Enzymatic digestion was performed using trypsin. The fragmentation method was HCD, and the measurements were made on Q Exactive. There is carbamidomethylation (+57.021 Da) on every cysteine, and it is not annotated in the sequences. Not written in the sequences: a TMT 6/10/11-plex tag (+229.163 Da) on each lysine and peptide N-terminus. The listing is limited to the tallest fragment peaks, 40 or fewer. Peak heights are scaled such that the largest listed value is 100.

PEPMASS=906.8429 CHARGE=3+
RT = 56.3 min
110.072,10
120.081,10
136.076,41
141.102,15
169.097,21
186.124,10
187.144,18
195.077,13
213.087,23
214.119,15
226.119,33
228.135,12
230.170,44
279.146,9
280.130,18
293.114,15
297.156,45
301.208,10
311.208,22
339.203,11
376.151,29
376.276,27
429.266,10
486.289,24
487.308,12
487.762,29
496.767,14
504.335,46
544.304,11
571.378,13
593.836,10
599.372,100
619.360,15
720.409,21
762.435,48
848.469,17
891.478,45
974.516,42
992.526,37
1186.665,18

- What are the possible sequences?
  AQGLYETINVTIPAGIQTDQK
Reliability: 99%

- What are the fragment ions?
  [(599.37, "b4"), (762.44, "b5"), (504.34, "y2"), (891.48, "b6"), (230.17, "intact tag"), (974.52, "b7-H2O"), (136.08, "Imm-Y"), (992.53, "b7"), (226.12, "internal PAG"), (376.28, "y1"), (486.29, "b3"), (720.41, "y4"), (169.10, "internal PA"), (1186.67, "y9"), (848.47, "y5"), (293.11, "internal YE"), (214.12, "internal NV"), (141.10, "internal PA-CO"), (619.36, "y3"), (571.38, "a4"), (228.14, "internal IN"), (487.31, "y2-NH3"), (339.20, "internal IPAG"), (186.12, "internal NV-CO"), (429.27, "b2"), (301.21, "b1"), (593.84, "y9^2+")]

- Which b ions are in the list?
  b1, b2, b3, b4, b5, b6 and b7.

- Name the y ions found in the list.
  y1, y2, y3, y4, y5 and y9.

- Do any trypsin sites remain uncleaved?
  There are none.

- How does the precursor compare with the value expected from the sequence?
  theoretical_mz=906.8408; error=+2.3 ppm.